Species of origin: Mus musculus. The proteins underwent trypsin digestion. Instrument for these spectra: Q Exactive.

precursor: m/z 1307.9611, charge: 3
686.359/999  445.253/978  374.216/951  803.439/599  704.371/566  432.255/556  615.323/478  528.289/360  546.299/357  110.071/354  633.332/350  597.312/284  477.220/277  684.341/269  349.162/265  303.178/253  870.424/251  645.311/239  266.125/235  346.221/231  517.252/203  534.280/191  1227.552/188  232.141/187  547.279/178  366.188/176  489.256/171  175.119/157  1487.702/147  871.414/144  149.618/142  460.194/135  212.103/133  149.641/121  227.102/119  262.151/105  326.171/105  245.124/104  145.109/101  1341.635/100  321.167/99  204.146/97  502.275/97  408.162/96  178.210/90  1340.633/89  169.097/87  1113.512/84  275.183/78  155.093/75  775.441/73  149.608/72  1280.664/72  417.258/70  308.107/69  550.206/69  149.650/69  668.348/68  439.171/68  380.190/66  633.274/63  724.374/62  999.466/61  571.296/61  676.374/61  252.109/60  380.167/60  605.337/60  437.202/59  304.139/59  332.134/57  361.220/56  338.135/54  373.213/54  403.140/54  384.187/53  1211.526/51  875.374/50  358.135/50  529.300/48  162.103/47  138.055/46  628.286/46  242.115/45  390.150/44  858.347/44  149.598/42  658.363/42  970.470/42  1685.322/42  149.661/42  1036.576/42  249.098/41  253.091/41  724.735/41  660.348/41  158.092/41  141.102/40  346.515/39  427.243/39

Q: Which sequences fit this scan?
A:
1. [iTRAQ4plex]-SAAATSAVPAPNHQPEVFC[Carbamidomethyl]NQIFINNEWHDAVSR (secure)

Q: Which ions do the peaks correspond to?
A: 686.359 b7-18, 445.253 b4, 374.216 b3, 803.439 b8, 704.371 b7, 432.255 y4, 615.323 b6-18, 528.289 b5-18, 546.299 b5, 110.071 H immonium, 633.332 b6, 477.220 int(PNHQ), 684.341 y6, 349.162 int(PNH), 303.178 b2, 870.424 y7, 645.311 int(PAPNHQ), 266.125 int(HQ), 346.221 a3, 517.252 int(PAPNH), 1227.552 y10, 232.141 b1, 547.279 y5, 175.119 y1, 1487.702 y12, 212.103 int(PN), 227.102 int(PE), 262.151 y2, 326.171 int(PEV), 245.124 y2-17, 145.109 cleaved tag, 1341.635 y11 isotope, 204.146 a1, 1340.633 y11, 169.097 int(PA), 1113.512 y9, 275.183 a2, 775.441 a8, 417.258 a4, 308.107 int(FC[Carbamidomethyl]), 550.206 int(FC[Carbamidomethyl]NQ), 439.171 int(WHD), 380.190 int(PAPN), 633.274 int(PEVFC[Carbamidomethyl]), 724.374 b14^2, 999.466 y8, 676.374 a7, 252.109 int(NH), 380.167 int(NHQ), 605.337 a6, 361.220 y3, 403.140 int(C[Carbamidomethyl]NQ), 358.135 int(NNE), 253.091 int(HD), 660.348 b13^2, 158.092 y1-17, 141.102 int(PA-28), 427.243 b4-18

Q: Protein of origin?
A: Aldehyde dehydrogenase, mitochondrial (Aldh2, P47738), residues 20 to 53.

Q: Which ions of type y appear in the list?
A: y1, y2, y3, y4, y5, y6, y7, y8, y9, y10, y11 and y12.

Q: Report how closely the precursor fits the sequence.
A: Calculation gives m/z 1307.9664, hence an error of -4.1 ppm.